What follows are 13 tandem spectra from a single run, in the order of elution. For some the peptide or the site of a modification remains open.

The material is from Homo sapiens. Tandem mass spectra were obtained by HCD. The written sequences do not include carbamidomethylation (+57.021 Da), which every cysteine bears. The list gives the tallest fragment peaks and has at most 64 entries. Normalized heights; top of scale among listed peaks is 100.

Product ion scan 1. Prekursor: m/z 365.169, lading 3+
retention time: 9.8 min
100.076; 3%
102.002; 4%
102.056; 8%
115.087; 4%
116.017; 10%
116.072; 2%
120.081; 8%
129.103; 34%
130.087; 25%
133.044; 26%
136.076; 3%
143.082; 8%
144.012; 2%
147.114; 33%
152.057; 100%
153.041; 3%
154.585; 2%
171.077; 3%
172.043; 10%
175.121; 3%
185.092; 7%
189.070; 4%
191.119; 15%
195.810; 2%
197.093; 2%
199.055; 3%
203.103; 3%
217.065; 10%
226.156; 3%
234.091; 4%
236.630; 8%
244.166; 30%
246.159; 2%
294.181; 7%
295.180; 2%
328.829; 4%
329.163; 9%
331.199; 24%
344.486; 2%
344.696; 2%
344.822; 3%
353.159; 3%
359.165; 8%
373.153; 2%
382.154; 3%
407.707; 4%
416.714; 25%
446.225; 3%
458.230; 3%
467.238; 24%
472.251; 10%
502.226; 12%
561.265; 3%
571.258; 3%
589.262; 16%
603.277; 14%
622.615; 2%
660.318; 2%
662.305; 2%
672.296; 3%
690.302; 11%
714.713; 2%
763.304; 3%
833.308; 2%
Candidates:
#1 CTTREDSPK, 0.99
Chemical formula: C42H72N14O18S | Intensity explained: 46% | Protein: Four and a half LIM domains protein 1 (FHL1, Q13642)
Fragment ions: immonium E at 102.06; y1-18 at 129.10; y1-17 at 130.09; a1 at 133.04; y1 at 147.11; y2-18 at 226.16; a2 at 234.09; y2 at 244.17; y3 at 331.20; precursor-18(3+) at 359.17; b6-18(2+) at 373.15; b6(2+) at 382.15; y7-18(2+) at 407.71; y7(2+) at 416.71; y4 at 446.23; y8-18(2+) at 458.23; y8(2+) at 467.24; int. TRED at 502.23; b6 at 763.30; b7-17 at 833.31

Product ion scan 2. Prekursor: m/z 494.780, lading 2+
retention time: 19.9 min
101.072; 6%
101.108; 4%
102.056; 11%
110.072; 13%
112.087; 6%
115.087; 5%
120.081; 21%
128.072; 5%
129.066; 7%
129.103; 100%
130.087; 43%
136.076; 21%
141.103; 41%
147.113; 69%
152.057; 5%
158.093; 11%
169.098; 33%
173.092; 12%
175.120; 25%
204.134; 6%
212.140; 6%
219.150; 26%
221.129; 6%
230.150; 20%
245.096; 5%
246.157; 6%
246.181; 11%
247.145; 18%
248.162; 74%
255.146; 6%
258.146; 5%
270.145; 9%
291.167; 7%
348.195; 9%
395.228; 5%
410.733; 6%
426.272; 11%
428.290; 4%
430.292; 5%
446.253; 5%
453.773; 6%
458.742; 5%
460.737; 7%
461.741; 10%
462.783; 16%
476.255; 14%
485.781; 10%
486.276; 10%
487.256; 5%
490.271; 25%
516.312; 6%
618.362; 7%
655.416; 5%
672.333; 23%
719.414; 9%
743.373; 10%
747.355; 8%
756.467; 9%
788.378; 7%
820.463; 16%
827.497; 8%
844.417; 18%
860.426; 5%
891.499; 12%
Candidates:
#1 PATTKPM[+15.9949]VK, 0.99
Chemical formula: C43H77N11O13S | Intensity explained: 48% | Protein: Collagen alpha-3(VI) chain (COL6A3, P12111)
Fragment ions: immonium K at 101.11; y1-18 at 129.10; y1-17 at 130.09; a2 at 141.10; y1 at 147.11; b2 at 169.10; y2 at 246.18; b3 at 270.15; y7(2+) at 410.73; y4-64 at 426.27; y8(2+) at 446.25; precursor-64(2+) at 462.78; y4 at 490.27; y5 at 618.36; y6-64 at 655.42; y6 at 719.41; b7 at 743.37; y7-64 at 756.47; y7 at 820.46; y8-64 at 827.50; y8 at 891.50

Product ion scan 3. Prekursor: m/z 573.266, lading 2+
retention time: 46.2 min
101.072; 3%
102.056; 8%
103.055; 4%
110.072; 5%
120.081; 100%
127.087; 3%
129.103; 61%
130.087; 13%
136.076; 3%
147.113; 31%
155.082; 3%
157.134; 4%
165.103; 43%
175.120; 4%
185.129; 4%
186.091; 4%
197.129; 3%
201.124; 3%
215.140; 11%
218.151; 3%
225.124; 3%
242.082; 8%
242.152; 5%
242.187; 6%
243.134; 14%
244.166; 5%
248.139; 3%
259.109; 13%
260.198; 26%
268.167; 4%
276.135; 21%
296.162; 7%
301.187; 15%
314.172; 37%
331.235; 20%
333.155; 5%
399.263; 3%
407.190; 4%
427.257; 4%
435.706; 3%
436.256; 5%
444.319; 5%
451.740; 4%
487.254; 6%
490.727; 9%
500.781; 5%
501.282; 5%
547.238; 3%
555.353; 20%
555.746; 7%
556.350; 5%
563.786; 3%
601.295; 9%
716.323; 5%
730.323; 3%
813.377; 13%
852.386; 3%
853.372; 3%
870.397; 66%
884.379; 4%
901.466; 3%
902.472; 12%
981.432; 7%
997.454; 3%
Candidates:
#1 FQGPDNGQ[+0.9840]GPK, 0.85
#2 FQGPDN[+0.9840]GQGPK, 0.15
Chemical formula: C49H72N14O18 | Intensity explained: 56% | Protein: Thioredoxin-like protein 1 (TXNL1, O43396)
Fragment ions for the first candidate: immonium Q at 101.07; immonium F at 120.08; int. GP-28 at 127.09; y1-18 at 129.10; y1-17 at 130.09; y1 at 147.11; int. GP at 155.08; y2 at 244.17; a2 at 248.14; b2-17 at 259.11; b2 at 276.14; y3 at 301.19; b3 at 333.16; y8(2+) at 407.19; y9(2+) at 435.71; y5 at 487.25; y10-18(2+) at 490.73; y6 at 601.30; y7 at 716.32; y8 at 813.38; y9-18 at 852.39; y9-17 at 853.37; y9 at 870.40; y10-17 at 981.43

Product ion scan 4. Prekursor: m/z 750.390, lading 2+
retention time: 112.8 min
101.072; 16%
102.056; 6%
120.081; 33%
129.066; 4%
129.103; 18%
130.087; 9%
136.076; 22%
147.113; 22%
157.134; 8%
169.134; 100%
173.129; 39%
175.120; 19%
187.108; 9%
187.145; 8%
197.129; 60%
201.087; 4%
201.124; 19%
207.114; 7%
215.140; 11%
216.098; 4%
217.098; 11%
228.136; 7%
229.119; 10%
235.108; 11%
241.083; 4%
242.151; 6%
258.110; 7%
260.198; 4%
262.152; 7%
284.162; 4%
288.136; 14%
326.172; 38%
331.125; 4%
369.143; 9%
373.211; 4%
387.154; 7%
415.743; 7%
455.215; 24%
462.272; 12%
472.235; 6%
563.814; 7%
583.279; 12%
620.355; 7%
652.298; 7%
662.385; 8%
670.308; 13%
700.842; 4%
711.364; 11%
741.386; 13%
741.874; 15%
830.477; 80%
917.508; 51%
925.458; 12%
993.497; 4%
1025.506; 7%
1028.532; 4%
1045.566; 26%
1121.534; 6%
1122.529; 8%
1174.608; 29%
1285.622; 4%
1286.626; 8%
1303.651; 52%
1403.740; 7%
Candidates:
#1 PVEEQSPASLSSLR, 0.99
Chemical formula: C63H106N18O24 | Intensity explained: 69% | Protein: LIM domain only protein 7 (LMO7, Q8WWI1)
Fragment ions: immonium Q at 101.07; immonium E at 102.06; a2 at 169.13; int. SL-28 at 173.13; y1 at 175.12; b2 at 197.13; int. SL at 201.12; int. QS at 216.10; int. VE at 229.12; int. EQ at 258.11; b3 at 326.17; int. EEQ-18 at 369.14; int. EEQ at 387.15; y8(2+) at 415.74; b4 at 455.22; y4 at 462.27; b5 at 583.28; b6-18 at 652.30; y6 at 662.39; b6 at 670.31; precursor-18(2+) at 741.39; precursor-17(2+) at 741.87; y8 at 830.48; y9 at 917.51; y10-17 at 1028.53; y10 at 1045.57; y11 at 1174.61; y12-17 at 1286.63; y12 at 1303.65

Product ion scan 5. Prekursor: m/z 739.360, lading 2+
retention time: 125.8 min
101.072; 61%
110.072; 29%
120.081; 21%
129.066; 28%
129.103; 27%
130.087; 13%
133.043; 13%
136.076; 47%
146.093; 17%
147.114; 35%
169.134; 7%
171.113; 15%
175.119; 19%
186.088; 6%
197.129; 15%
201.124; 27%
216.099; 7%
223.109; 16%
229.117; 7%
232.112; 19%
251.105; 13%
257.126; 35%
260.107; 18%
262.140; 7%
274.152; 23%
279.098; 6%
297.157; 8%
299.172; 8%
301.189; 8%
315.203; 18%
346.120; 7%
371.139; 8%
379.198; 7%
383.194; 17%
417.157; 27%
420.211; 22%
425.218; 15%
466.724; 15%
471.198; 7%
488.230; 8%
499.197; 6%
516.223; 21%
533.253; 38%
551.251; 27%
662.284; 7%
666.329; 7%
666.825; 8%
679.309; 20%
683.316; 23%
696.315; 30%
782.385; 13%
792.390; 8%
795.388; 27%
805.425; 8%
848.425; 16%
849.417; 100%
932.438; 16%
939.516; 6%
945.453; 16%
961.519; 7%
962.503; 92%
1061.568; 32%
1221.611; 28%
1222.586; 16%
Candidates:
#1 AGQCVIGLQMGTN[+0.9840]K, 0.99
Chemical formula: C60H104N18O21S2 | Intensity explained: 57% | Protein: Calponin-2 (CNN2, Q99439)
Fragment ions: a2 at 101.07; b2 at 129.07; y1-18 at 129.10; y1-17 at 130.09; immonium C(cam) at 133.04; y1 at 147.11; int. IG at 171.11; int. GQ at 186.09; int. CV-28 at 232.11; b3 at 257.13; int. CV at 260.11; y2 at 262.14; int. GLQ at 299.17; int. GQC at 346.12; b4 at 417.16; y4 at 420.21; y8(2+) at 425.22; a5 at 488.23; b5-17 at 499.20; b5 at 516.22; y5 at 551.25; y6-17 at 662.28; y12-18(2+) at 666.33; y12-17(2+) at 666.83; y6 at 679.31; b8-17 at 782.39; y7 at 792.39; y8 at 849.42; y9 at 962.50; y10 at 1061.57; y11 at 1221.61

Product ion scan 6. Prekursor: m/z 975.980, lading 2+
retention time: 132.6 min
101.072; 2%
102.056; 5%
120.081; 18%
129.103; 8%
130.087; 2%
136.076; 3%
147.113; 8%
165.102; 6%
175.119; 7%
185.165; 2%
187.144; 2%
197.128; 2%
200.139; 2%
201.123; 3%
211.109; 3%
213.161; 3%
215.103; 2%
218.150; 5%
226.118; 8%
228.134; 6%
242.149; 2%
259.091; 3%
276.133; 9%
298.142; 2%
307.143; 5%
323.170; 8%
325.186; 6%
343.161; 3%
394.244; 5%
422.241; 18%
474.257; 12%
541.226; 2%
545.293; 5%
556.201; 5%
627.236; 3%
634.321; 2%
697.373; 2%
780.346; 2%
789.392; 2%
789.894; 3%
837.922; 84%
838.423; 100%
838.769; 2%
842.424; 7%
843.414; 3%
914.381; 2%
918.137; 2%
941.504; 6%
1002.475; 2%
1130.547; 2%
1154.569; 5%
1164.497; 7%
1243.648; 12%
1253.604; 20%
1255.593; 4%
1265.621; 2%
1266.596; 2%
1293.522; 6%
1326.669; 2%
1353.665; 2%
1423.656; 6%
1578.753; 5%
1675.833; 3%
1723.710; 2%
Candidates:
#1 FQPPQVPDQAPAEAPTEK isolated at M+1, 0.50
#2 FQPPQ[+0.9840]VPDQAPAEAPTEK, 0.25
#3 FQPPQVPDQ[+0.9840]APAEAPTEK, 0.15
Protein: Ribosomal RNA-processing protein 8 (RRP8, O43159)
Fragment ions for the first candidate: immonium Q at 101.07; immonium E at 102.06; immonium F at 120.08; y1-18 at 129.10; y1-17 at 130.09; y1 at 147.11; b2 at 276.13; int. PAE at 298.14; int. QPP at 323.17; int. PQV at 325.19; int. PPQV at 422.24; y4 at 474.26; y5 at 545.29; int. PPQVPD at 634.32; b6 at 697.37; y15(2+) at 789.39; y15(2+) M+1 at 789.89; y16(2+) at 837.92; y16(2+) M+1 at 838.42; y8 at 842.42; y12 at 1253.60

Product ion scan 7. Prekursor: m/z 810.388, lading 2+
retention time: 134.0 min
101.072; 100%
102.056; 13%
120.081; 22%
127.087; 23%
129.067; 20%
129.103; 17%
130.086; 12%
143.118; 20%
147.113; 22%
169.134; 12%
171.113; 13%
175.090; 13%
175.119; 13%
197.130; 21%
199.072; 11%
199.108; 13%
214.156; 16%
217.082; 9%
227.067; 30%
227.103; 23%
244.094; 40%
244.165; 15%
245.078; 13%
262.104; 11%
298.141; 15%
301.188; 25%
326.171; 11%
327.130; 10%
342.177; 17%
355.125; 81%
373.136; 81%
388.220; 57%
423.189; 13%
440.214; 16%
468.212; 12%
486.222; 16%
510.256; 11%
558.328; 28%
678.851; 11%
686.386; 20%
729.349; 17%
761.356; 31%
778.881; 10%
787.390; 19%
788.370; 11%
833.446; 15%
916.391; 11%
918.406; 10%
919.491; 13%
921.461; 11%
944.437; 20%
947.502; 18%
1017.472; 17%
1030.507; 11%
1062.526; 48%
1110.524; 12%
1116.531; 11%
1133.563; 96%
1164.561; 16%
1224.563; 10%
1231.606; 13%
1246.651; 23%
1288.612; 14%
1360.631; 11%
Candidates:
#1 EDQIADNFQGISGPK isolated at M+1, 0.90
Chemical formula: C69H107N19O26 | Intensity explained: 62% | Protein: Oxidation resistance protein 1 (OXR1, Q8N573)
Fragment ions: immonium Q at 101.07; a1 at 102.06; immonium F at 120.08; y1-18 at 129.10; y1-17 at 130.09; int. GI-28 at 143.12; y1 at 147.11; int. GI at 171.11; a2 at 217.08; b2-18 at 227.07; int. DQ at 244.09; y2 at 244.17; b2 at 245.08; y3 at 301.19; b3-18 at 355.13; b3 at 373.14; y4 at 388.22; b4-18 at 468.21; b4 at 486.22; y6 at 558.33; y13-18(2+) at 678.85; y7 at 686.39; y8 at 833.45; y9 at 947.50; y10 at 1062.53; y11-17 at 1116.53; y11 at 1133.56; y12 at 1246.65

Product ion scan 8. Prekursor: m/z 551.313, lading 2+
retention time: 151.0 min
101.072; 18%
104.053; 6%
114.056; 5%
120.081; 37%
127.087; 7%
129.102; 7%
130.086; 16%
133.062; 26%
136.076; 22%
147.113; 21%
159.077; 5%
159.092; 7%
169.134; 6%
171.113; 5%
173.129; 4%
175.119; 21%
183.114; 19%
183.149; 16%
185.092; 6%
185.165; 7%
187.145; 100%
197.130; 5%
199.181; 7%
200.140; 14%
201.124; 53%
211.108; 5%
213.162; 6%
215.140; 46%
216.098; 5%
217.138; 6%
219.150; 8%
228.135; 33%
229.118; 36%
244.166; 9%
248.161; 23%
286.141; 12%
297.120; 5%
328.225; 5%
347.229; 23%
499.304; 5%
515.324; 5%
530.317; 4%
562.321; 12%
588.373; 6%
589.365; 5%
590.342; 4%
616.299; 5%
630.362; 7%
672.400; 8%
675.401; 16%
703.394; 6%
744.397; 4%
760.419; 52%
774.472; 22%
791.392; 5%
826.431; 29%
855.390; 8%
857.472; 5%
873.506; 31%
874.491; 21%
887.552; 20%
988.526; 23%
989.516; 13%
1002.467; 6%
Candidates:
#1 LN[+0.9840]IGDLQVTK, 0.99
Chemical formula: C48H84N12O17 | Intensity explained: 34% | Protein: 26S proteasome non-ATPase regulatory subunit 13 (PSMD13, Q9UNM6)
Fragment ions: immonium Q at 101.07; y1-18 at 129.10; y1-17 at 130.09; y1 at 147.11; a2 at 201.12; b2-18 at 211.11; b2 at 229.12; y2 at 248.16; int. N[+0.9840]IG at 286.14; y3 at 347.23; y5 at 588.37; y6 at 703.39; y7 at 760.42; y8 at 873.51; y9 at 988.53

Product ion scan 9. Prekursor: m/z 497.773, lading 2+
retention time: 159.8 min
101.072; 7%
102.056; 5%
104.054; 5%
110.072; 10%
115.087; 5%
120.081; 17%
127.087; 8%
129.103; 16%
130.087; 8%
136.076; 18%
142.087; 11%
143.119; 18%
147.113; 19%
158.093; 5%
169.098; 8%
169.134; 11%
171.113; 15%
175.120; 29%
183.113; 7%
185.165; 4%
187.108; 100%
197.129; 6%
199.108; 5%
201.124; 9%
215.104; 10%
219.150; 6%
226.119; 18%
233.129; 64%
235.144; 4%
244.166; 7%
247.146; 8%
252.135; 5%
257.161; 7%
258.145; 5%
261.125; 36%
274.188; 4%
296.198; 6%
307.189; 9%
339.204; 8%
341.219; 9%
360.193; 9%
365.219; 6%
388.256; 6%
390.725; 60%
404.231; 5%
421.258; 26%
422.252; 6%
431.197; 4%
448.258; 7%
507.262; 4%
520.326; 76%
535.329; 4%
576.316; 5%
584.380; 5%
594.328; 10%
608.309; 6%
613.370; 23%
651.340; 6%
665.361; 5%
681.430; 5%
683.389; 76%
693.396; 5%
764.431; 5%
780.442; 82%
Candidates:
#1 N[+0.9840]VPYVFVR, 0.99
Chemical formula: C48H71N11O12 | Intensity explained: 66% | Protein: NHP2-like protein 1 (SNU13, P55769)
Fragment ions: immonium F at 120.08; immonium Y at 136.08; y1-17 at 158.09; int. VP-28 at 169.13; y1 at 175.12; a2 at 187.11; int. VP at 197.13; b2 at 215.10; int. VF-28 at 219.15; int. PY-28 at 233.13; int. VF at 247.15; y2-17 at 257.16; int. PY at 261.13; y2 at 274.19; int. VPY at 360.19; y6(2+) at 390.73; y3-17 at 404.23; y3 at 421.26; int. PYVF at 507.26; y4 at 520.33; y5 at 683.39; y6 at 780.44

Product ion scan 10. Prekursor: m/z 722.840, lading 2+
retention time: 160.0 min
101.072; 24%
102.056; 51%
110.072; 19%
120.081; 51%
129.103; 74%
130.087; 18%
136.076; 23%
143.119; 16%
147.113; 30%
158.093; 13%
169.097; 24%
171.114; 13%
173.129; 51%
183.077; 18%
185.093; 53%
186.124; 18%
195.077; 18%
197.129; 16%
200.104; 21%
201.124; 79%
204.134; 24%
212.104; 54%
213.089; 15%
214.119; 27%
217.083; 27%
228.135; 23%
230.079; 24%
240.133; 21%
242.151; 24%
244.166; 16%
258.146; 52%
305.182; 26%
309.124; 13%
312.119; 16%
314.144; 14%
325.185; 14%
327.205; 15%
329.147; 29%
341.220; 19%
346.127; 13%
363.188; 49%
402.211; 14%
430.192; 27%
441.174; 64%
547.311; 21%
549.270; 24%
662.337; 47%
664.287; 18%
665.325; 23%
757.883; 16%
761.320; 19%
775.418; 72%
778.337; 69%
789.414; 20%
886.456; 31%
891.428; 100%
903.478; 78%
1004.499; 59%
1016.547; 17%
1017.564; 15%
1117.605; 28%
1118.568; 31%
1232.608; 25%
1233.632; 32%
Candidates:
#1 DPNNLLNDWSQ[+0.9840]K, 0.99
Chemical formula: C62H93N17O23 | Intensity explained: 39% | Protein: 26S proteasome non-ATPase regulatory subunit 12 (PSMD12, O00232)
Fragment ions: y1-18 at 129.10; y1-17 at 130.09; y1 at 147.11; a2 at 185.09; b2-18 at 195.08; b2 at 213.09; y2-18 at 258.15; b3-18 at 309.12; int. NLL at 341.22; y3 at 363.19; b4 at 441.17; y4 at 549.27; y5 at 664.29; y11(2+) at 665.33; y6-17 at 761.32; y6 at 778.34; y7 at 891.43; y8 at 1004.50; y9 at 1118.57; y10 at 1232.61

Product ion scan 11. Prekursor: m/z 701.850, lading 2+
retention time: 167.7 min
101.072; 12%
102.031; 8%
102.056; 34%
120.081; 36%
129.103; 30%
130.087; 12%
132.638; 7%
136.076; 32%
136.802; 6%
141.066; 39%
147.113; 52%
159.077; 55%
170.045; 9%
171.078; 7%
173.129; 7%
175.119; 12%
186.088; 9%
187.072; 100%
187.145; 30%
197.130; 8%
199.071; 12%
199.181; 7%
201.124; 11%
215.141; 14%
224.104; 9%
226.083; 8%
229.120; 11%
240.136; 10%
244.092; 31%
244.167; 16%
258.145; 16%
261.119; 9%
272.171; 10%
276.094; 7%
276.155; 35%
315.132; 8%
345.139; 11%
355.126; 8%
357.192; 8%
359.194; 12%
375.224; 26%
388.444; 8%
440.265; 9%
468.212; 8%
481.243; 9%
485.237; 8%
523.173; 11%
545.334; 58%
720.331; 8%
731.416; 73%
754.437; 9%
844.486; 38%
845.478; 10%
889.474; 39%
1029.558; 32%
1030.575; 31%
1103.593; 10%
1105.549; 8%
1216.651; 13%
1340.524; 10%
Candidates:
#1 GEGEGQ[+0.9840]IWGLVEK, 0.90
#2 GEGEGQIWGLVEK isolated at M+1, 0.05
Chemical formula: C62H95N15O22 | Intensity explained: 54% | Protein: Nestin (NES, P48681)
Fragment ions for the first candidate: immonium E at 102.06; y1-18 at 129.10; y1-17 at 130.09; y1 at 147.11; a2 at 159.08; b2 at 187.07; int. VE-28 at 201.12; b3-18 at 226.08; int. VE at 229.12; b3 at 244.09; y2-18 at 258.15; y2 at 276.16; b4-18 at 355.13; int. IWG at 357.19; y3 at 375.22; y5 at 545.33; y6 at 731.42; y7 at 844.49; y9 at 1030.58

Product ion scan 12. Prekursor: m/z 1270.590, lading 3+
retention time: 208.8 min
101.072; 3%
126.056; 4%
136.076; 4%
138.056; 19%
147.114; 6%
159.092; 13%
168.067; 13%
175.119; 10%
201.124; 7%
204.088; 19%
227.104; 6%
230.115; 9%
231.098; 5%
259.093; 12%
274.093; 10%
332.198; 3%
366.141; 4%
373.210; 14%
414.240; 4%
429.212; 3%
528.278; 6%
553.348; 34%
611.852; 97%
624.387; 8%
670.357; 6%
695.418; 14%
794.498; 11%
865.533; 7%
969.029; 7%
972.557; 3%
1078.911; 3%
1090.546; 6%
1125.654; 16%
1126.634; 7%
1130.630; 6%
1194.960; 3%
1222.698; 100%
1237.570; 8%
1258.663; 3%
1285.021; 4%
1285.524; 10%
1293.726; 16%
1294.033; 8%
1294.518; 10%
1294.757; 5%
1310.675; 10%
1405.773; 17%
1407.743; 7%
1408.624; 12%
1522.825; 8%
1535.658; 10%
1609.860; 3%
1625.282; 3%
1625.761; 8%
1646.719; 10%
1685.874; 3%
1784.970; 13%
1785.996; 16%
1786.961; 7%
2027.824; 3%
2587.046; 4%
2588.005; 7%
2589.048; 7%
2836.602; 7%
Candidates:
#1 EEWDPEEGEGGYHGDEGAAGTITQAPPYAVAAPPLAR isolated at M+1, 0.90
Chemical formula: C167H242N44O59 | Intensity explained: 58% | Protein: Cdc42 effector protein 4 (CDC42EP4, Q9H3Q1)
Fragment ions: immonium Q at 101.07; immonium Y at 136.08; immonium W at 159.09; y1 at 175.12; int. PE at 227.10; int. TQ at 230.12; a2 at 231.10; b2 at 259.09; int. GTIT at 373.21; int. APPY at 429.21; y5 at 553.35; y12(2+) at 611.85; y6 at 624.39; y7 at 695.42; y8 at 794.50; y9 at 865.53; y11 at 1125.65; y12 at 1222.70; b25-18(2+) at 1285.02; b25-17(2+) at 1285.52; y13 at 1293.73; b25(2+) at 1294.03; y15 at 1522.83; y33(2+) at 1625.28; b25 at 2587.05

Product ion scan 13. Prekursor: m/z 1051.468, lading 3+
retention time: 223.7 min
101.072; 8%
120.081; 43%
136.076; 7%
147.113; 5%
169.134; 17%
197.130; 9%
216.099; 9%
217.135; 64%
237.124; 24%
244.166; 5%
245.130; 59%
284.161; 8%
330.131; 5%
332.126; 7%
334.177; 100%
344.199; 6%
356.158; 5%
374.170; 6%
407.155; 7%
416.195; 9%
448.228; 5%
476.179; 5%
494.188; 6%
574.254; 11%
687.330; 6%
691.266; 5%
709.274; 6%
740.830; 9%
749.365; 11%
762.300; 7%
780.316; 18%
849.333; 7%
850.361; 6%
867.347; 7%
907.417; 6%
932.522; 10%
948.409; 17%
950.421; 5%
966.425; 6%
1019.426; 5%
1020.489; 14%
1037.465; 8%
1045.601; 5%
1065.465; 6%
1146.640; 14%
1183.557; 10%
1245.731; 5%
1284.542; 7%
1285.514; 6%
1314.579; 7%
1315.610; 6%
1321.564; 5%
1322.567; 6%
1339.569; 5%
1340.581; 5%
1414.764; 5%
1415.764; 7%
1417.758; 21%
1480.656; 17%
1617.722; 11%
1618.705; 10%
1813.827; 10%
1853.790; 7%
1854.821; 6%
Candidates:
#1 DSFGSSQASVASSQPVSSEMYRDPFGNPFA, 0.99
Chemical formula: C136H198N36O49S | Intensity explained: 75% | Protein: Disabled homolog 2 (DAB2, P98082)
Fragment ions: immonium Q at 101.07; immonium F at 120.08; immonium Y at 136.08; int. PV-28 at 169.13; int. PV at 197.13; int. SQ at 216.10; int. PF-28 at 217.14; y2 at 237.12; int. PF at 245.13; int. PVS at 284.16; b3-18 at 332.13; y3 at 334.18; int. SSQA at 374.17; b4 at 407.16; int. PFGN at 416.20; y4 at 448.23; b5-18 at 476.18; b5 at 494.19; b7-18 at 691.27; b7 at 709.27; y7 at 749.37; b8-18 at 762.30; b8 at 780.32; b9-18 at 849.33; y15-17(2+) at 850.36; b9 at 867.35; y16(2+) at 907.42; b10-18 at 948.41; b10 at 966.43; b11-18 at 1019.43; y9 at 1020.49; b11 at 1037.47; y10 at 1183.56; y11 at 1314.58; b14-18 at 1321.56; b14-17 at 1322.57; b14 at 1339.57; b14 M+1 at 1340.58; y14 at 1617.72; y16 at 1813.83